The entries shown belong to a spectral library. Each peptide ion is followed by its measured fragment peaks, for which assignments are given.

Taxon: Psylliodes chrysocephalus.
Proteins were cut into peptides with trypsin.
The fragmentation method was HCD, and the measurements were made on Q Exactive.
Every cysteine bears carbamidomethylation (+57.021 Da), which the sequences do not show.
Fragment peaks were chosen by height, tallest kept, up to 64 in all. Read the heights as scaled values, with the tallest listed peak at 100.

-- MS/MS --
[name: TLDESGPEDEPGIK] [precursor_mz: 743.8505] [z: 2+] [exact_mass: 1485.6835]
• 120.081; 2%
• 129.102; 9% (y1-H2O)
• 130.086; 3% (y1-NH3)
• 136.076; 2%
• 143.118; 5%
• 147.113; 10% (y1)
• 175.119; 7%
• 185.852; 5%
• 185.872; 3%
• 187.144; 100% (a2)
• 187.163; 3%
• 215.139; 32% (b2)
• 217.082; 6% (int ES)
• 217.133; 18%
• 226.119; 5%
• 245.076; 14% (int DE)
• 245.128; 17%
• 255.145; 14%
• 260.198; 2% (y2)
• 272.171; 6%
• 288.203; 3%
• 300.155; 3%
• 325.188; 3%
• 330.166; 28% (b3)
• 332.108; 9% (int DES)
• 341.183; 3%
• 359.170; 24%
• 371.118; 2%
• 385.254; 3%
• 414.270; 45% (y4)
• 431.217; 2% (a4)
• 436.253; 2%
• 441.198; 2% (b4-H2O)
• 442.722; 7% (y8^2)
• 456.237; 3%
• 459.211; 6% (b4)
• 462.232; 2% (y9-H2O^2)
• 484.276; 3%
• 514.746; 3% (y10^2)
• 525.303; 3% (y5-H2O)
• 541.337; 3%
• 543.315; 11% (y5)
• 564.783; 10%
• 571.293; 3%
• 585.255; 2% (b6-H2O)
• 621.813; 2%
• 627.785; 3% (y12-H2O^2)
• 654.418; 5%
• 658.343; 8% (y6)
• 689.357; 7%
• 699.416; 2%
• 725.423; 6%
• 734.837; 3% (precursor-H2O^2)
• 735.352; 6%
• 804.383; 17%
• 884.437; 27% (y8)
• 903.459; 7%
• 941.454; 39% (y9)
• 942.472; 12%
• 1028.488; 37% (y10)
• 1128.564; 19%
• 1157.533; 13% (y11)
• 1242.615; 5%
• 1272.558; 41% (y12)
Confidence in the match: 99%

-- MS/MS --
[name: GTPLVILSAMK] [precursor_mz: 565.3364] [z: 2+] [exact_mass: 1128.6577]
• 84.081; 5% (imm(K-NH3))
• 86.097; 36% (imm(L/I))
• 87.056; 4%
• 110.072; 5%
• 120.081; 3%
• 129.102; 9% (y1-H2O)
• 130.086; 3% (y1-NH3)
• 131.081; 4% (a2)
• 136.076; 10%
• 143.118; 100%
• 147.113; 9% (y1)
• 159.076; 3% (b2)
• 159.092; 8%
• 171.112; 15%
• 175.119; 3%
• 183.149; 14%
• 195.088; 2%
• 199.180; 4%
• 201.122; 3%
• 202.082; 3%
• 211.144; 11%
• 226.155; 9%
• 227.102; 4%
• 228.135; 2% (a3)
• 230.077; 14%
• 238.118; 2% (b3-H2O)
• 244.165; 47%
• 249.160; 6%
• 277.156; 2%
• 278.154; 2% (y2)
• 310.114; 3%
• 310.212; 4% (int PLV)
• 321.156; 2%
• 343.161; 8%
• 355.199; 3%
• 423.199; 2%
• 436.221; 4% (y4)
• 468.252; 3%
• 470.260; 13%
• 486.301; 12% (y9^2)
• 496.761; 2%
• 497.268; 2%
• 522.267; 2%
• 523.269; 3%
• 549.308; 3% (y5)
• 589.803; 3%
• 590.305; 5%
• 646.853; 3%
• 662.391; 8% (y6)
• 709.346; 3%
• 752.865; 2%
• 761.471; 12%
• 761.882; 4%
• 798.439; 2%
• 839.357; 2%
• 852.440; 4%
• 874.537; 5% (y8)
• 952.434; 2%
• 953.439; 2%
• 971.596; 3% (y9)
• 992.522; 3%
• 993.537; 4%
• 1051.497; 3%
• 1052.502; 3%
Confidence in the match: 99%

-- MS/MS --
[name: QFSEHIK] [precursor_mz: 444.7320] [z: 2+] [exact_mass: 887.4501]
• 70.066; 8%
• 73.047; 4%
• 74.061; 2%
• 79.385; 2%
• 80.527; 2%
• 81.976; 2%
• 84.045; 12% (imm(E-H2O))
• 84.081; 28% (imm(K-NH3))
• 86.097; 39% (imm(L/I))
• 101.071; 14% (a1)
• 102.055; 8% (imm(E))
• 110.072; 38% (imm(H))
• 112.205; 2%
• 120.081; 28% (imm(F))
• 129.102; 62% (y1-H2O)
• 130.086; 34% (y1-NH3)
• 147.113; 59% (y1)
• 147.256; 2%
• 149.044; 2%
• 157.132; 2%
• 166.061; 2%
• 167.054; 4%
• 197.127; 11%
• 204.135; 3%
• 215.140; 2%
• 217.081; 2% (int SE)
• 230.129; 7%
• 231.113; 56%
• 248.139; 15% (a2)
• 251.151; 7% (int HI)
• 258.121; 3% (b2-H2O)
• 259.106; 5% (b2-NH3)
• 260.196; 22% (y2)
• 280.153; 2%
• 285.133; 4%
• 286.140; 2%
• 306.133; 14% (b5-H2O^2)
• 307.167; 11% (y5^2)
• 317.017; 2%
• 341.017; 9%
• 346.138; 3% (b3-NH3)
• 354.139; 10% (int SEH)
• 359.028; 38%
• 362.674; 3% (b6-H2O^2)
• 371.683; 3% (b6^2)
• 380.708; 2% (y6^2)
• 397.255; 17% (y3)
• 412.237; 7%
• 426.720; 9%
• 427.214; 15%
• 435.726; 79% (precursor-H2O^2)
• 436.221; 100% (precursor-NH3^2)
• 467.224; 4% (int SEHI)
• 474.196; 7% (b4-H2O)
• 526.294; 4% (y4)
• 583.267; 3%
• 584.251; 2%
• 603.349; 3%
• 611.260; 13% (b5-H2O)
• 612.242; 10% (b5-NH3)
• 612.380; 2%
• 613.332; 26% (y5)
• 724.339; 3% (b6-H2O)
• 760.399; 3% (y6)
Confidence in the match: 99%